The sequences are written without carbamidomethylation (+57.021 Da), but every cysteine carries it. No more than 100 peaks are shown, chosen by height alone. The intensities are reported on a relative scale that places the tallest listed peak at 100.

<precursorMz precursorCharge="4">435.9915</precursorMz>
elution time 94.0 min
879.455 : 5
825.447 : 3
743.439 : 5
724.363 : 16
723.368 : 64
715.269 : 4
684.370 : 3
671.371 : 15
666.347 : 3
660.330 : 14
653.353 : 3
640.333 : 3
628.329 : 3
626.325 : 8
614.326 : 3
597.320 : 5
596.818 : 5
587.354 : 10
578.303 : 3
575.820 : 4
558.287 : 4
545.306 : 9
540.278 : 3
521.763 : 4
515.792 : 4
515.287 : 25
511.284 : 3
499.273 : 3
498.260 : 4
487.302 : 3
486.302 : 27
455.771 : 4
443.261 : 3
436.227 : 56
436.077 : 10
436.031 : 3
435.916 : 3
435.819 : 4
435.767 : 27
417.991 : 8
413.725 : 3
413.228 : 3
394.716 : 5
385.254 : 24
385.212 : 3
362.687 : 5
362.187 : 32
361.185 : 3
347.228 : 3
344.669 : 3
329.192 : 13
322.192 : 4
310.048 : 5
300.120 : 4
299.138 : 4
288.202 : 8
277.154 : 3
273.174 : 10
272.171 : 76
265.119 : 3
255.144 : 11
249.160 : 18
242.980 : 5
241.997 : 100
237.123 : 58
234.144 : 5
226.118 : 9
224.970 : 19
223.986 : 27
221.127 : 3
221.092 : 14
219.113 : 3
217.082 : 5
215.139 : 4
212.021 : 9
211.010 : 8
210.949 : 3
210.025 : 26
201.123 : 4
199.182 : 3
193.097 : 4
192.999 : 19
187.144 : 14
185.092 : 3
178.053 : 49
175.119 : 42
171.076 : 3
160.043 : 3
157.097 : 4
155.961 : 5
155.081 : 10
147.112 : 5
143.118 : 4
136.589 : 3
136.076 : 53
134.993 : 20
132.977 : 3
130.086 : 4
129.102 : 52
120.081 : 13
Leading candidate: KGEKDIPGLTDTTIPR
Certainty: 99%
PTMs: none; Molecular formula: C75H129N21O26; Theoretical neutral mass: 1739.9418 Da; Backbone bonds with an ion: 9 of 15; Order not fixed by the main ion series: K1-K4, P7-G8, L9-D11
Assigned peaks: 136.589 -> y2^2, 175.119 -> y1, 255.144 -> y2-17, 272.171 -> y2, 273.174 -> y2 iso1, 385.254 -> y3, 413.228 -> b8^2, 413.725 -> b8^2 iso1, 443.261 -> b4, 486.302 -> y4, 487.302 -> y4 iso1, 511.284 -> b10-18^2, 540.278 -> b5-18, 558.287 -> b5, 587.354 -> y5, 628.329 -> b12^2, 671.371 -> b6, 684.370 -> y6-18, 825.447 -> b8

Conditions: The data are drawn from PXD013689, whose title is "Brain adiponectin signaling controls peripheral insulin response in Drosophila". The analysed material came from Drosophila melanogaster. Experimental condition: material: whole larvae lysate; extract: anti-Myc immunoprecipitation. Enzyme used for proteolysis: trypsin. Which instrument? Q Exactive.